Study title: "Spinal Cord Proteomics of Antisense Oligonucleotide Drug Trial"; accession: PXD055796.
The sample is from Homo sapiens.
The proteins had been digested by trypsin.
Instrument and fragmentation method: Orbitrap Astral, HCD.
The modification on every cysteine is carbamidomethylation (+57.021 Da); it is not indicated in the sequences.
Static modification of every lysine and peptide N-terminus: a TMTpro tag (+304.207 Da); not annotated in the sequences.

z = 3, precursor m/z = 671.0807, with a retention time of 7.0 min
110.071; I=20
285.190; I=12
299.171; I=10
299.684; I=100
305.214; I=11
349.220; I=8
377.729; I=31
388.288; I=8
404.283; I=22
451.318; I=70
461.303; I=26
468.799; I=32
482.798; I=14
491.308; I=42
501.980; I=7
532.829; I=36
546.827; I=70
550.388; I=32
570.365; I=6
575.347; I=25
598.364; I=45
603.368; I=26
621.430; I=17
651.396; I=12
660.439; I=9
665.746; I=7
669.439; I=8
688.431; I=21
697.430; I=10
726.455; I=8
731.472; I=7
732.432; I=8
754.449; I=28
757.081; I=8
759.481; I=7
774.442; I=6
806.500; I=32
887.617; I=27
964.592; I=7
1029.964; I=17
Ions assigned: {"110.07": "imm(H)", "299.17": "internal QIG", "299.68": "b3++", "305.21": "cleaved tag", "349.22": "b4++", "377.73": "b5++", "404.28": "b1", "451.32": "y1", "461.30": "b2", "482.80": "b7++", "546.83": "b8++", "550.39": "y2", "570.37": "a3", "598.36": "b3", "603.37": "b9++", "621.43": "y3", "669.44": "a4", "697.43": "b4", "726.46": "a5", "731.47": "y4-H2O", "754.45": "b5", "806.50": "y5", "964.59": "b7"}
Rank 1: VGHVGPLQIGQAVK
How sure: 0.99
Chemical formula: C79[13C]14H157N21[15N]4O23 | Calculated mass: 2010.2235 Da | Intensity explained: 68% | Backbone bonds with an ion: 11 of 13 | Protein: E3 ubiquitin-protein ligase TRIM32 (TRIM32, Q13049) | Location: 283-296 | Taxon: Homo sapiens | Measured neutral mass: 2010.220 Da | Residues the ladder does not order: P6-L7, G10-Q11